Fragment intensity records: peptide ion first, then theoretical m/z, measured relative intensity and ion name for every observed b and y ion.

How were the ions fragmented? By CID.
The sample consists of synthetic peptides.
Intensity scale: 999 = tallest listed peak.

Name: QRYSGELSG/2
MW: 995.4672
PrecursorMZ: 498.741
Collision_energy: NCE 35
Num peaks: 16
163.071 200 y2
276.155 93 y3
285.167 40 b2
361.167 27 b6^2+
405.198 27 y4
417.709 413 b7^2+
434.712 40 y8^2+
448.230 120 b3
461.225 999 b8^2+
462.219 320 y5
535.262 40 b4
549.251 13 y6
592.284 13 b5
712.315 40 y7
721.326 226 b6
834.410 613 b7

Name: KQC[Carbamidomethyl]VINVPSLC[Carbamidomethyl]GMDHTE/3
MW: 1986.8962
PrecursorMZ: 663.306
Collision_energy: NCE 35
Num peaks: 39
249.108 20 y2
258.634 30 b4^2+
315.176 20 b5^2+
372.197 70 b6^2+
386.167 20 y3
417.191 20 b3
421.731 140 b7^2+
425.147 60 y7^2+
470.258 40 b8^2+
481.689 30 y8^2+
501.194 60 y4
513.774 40 b9^2+
516.260 120 b4
525.205 20 y9^2+
570.316 120 b10^2+
573.731 999 y10^2+
623.266 90 y11^2+
629.344 80 b5
632.234 70 y5
650.331 170 b11^2+
680.287 40 y12^2+
689.256 160 y6
736.829 60 y13^2+
743.387 200 b6
744.362 140 b13^2+
786.363 20 y14^2+
801.875 40 b14^2+
842.455 539 b7
849.287 220 y7
866.379 60 y15^2+
870.405 100 b15^2+
920.929 200 b16^2+
930.408 190 y16^2+
939.508 10 b8
962.371 30 y8
1026.540 20 b9
1049.403 50 y9
1139.624 20 b10
1146.455 270 y10

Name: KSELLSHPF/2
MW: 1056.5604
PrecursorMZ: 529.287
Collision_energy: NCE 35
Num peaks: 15
216.134 20 b2
263.139 859 y2
345.177 40 b3
398.222 130 b7^2+
400.198 30 y3
446.748 60 b8^2+
458.261 40 b4
487.230 130 y4
571.345 80 b5
600.314 90 y5
658.377 40 b6
713.398 100 y6
795.436 999 b7
842.441 90 y7
929.473 420 y8

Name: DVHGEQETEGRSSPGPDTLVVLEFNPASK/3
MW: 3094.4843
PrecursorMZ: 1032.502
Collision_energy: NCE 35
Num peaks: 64
352.162 57 b3
398.167 14 b7^2+
402.235 114 y4
409.183 43 b4
453.240 71 y8^2+
502.774 29 y9^2+
513.212 29 b9^2+
516.278 57 y5
538.226 86 b5
541.723 43 b10^2+
619.773 14 b11^2+
659.374 43 y12^2+
663.346 200 y6
666.284 43 b6
706.805 43 b13^2+
716.888 43 y13^2+
755.332 43 b14^2+
765.414 71 y14^2+
783.843 114 b15^2+
792.389 243 y7
793.925 143 y15^2+
795.327 114 b7
832.369 100 b16^2+
842.451 271 y16^2+
889.882 243 b17^2+
896.374 86 b8
905.473 357 y8
929.483 43 y18^2+
940.406 228 b18^2+
996.948 371 b19^2+
1004.541 628 y9
1007.534 171 y19^2+
1036.045 14 y20^2+
1046.483 300 b20^2+
1082.438 57 b10
1096.017 414 b21^2+
1100.566 143 y21^2+
1103.609 328 y10
1151.090 157 y22^2+
1152.559 228 b22^2+
1215.611 214 y23^2+
1216.694 214 y11
1238.540 71 b11
1279.640 243 y24^2+
1290.614 157 b24^2+
1317.741 271 y12
1325.572 114 b12
1344.162 71 y25^2+
1347.636 271 b25^2+
1372.672 999 y26^2+
1396.162 114 b26^2+
1412.604 228 b13
1431.681 71 b27^2+
1432.768 100 y13
1441.202 43 y27^2+
1475.197 43 b28^2+
1509.656 29 b14
1529.821 57 y14
1566.678 29 b15
1586.842 43 y15
1683.895 86 y16
1770.927 29 y17
1778.758 14 b17
1857.959 14 y18

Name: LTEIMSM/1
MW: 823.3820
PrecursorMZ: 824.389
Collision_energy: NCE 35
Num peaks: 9
237.090 20 y2
344.182 300 b3
368.131 70 y3
457.266 629 b4
481.215 90 y4
588.306 999 b5
610.258 80 y5
675.338 599 b6
711.305 40 y6

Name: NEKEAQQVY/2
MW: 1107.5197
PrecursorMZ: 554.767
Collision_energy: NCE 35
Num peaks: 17
182.081 80 y1
244.093 40 b2
281.150 100 y2
372.188 40 b3
409.208 70 y3
414.696 350 b7^2+
433.224 10 y7^2+
464.230 999 b8^2+
497.746 10 y8^2+
501.230 20 b4
537.267 150 y4
572.267 60 b5
700.326 100 b6
737.346 20 y6
828.385 300 b7
865.441 60 y7
927.453 200 b8

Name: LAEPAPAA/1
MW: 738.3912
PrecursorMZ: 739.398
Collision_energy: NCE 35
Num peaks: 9
258.145 330 y3
314.171 30 b3
329.182 30 y4
411.224 10 b4
426.235 999 y5
482.261 599 b5
555.277 120 y6
579.314 30 b6
650.351 310 b7

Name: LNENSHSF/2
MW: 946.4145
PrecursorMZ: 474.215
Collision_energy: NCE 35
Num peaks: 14
166.086 171 y1
228.134 439 b2
253.118 122 y2
357.177 219 b3
360.651 49 y6^2+
390.177 146 y3
391.675 268 b7^2+
417.672 171 y7^2+
558.252 49 b5
591.252 366 y5
695.311 97 b6
720.295 999 y6
782.343 122 b7
834.338 268 y7

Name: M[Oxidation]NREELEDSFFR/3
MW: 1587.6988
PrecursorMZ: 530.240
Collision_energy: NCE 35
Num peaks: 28
175.119 60 y1
262.086 10 b2
274.118 30 b4^2+
278.648 10 y4^2+
322.187 280 y2
336.161 50 y5^2+
338.640 180 b5^2+
395.182 579 b6^2+
400.682 90 y6^2+
418.187 50 b3
457.224 170 y7^2+
459.703 829 b7^2+
469.256 330 y3
517.216 579 b8^2+
521.746 10 y8^2+
547.229 40 b4
556.288 390 y4
560.732 300 b9^2+
634.267 30 b10^2+
664.318 40 y10^2+
671.315 999 y5
676.272 310 b5
707.801 40 b11^2+
721.339 20 y11^2+
789.356 310 b6
800.357 450 y6
913.441 60 y7
918.399 70 b7

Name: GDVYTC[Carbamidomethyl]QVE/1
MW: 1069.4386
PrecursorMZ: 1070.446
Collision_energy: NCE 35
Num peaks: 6
535.218 80 y4
536.235 30 b5
636.266 10 y5
696.266 80 b6
824.324 230 b7
923.393 999 b8

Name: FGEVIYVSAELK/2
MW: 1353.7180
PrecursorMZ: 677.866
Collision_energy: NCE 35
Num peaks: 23
205.097 30 b2
260.197 40 y2
334.140 170 b3
389.239 40 y3
405.224 110 y7^2+
433.208 270 b4
460.277 130 y4
511.300 20 y9^2+
546.292 380 b5
547.309 380 y5
575.821 40 y10^2+
646.377 360 y6
709.356 140 b6
808.424 200 b7
809.440 999 y7
895.456 120 b8
922.524 709 y8
966.493 40 b9
1021.593 210 y9
1095.536 70 b10
1150.635 40 y10
1207.657 30 y11
1208.620 50 b11

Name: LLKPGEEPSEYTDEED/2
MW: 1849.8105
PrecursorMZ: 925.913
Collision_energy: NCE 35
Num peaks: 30
355.270 60 b3
392.130 30 y3
476.261 20 b9^2+
507.157 60 y4
509.345 60 b5
608.205 130 y5
622.314 10 b11^2+
638.387 230 b6
672.838 130 b12^2+
730.351 90 b13^2+
767.430 539 b7
771.268 240 y6
794.872 100 b14^2+
812.828 519 y14^2+
859.394 150 b15^2+
864.483 70 b8
869.370 90 y15^2+
900.310 50 y7
951.515 120 b9
1080.557 340 b10
1084.395 529 y9
1213.438 90 y10
1243.620 270 b11
1342.480 10 y11
1344.668 140 b12
1399.502 10 y12
1459.695 160 b13
1496.555 999 y13
1588.738 90 b14
1624.650 80 y14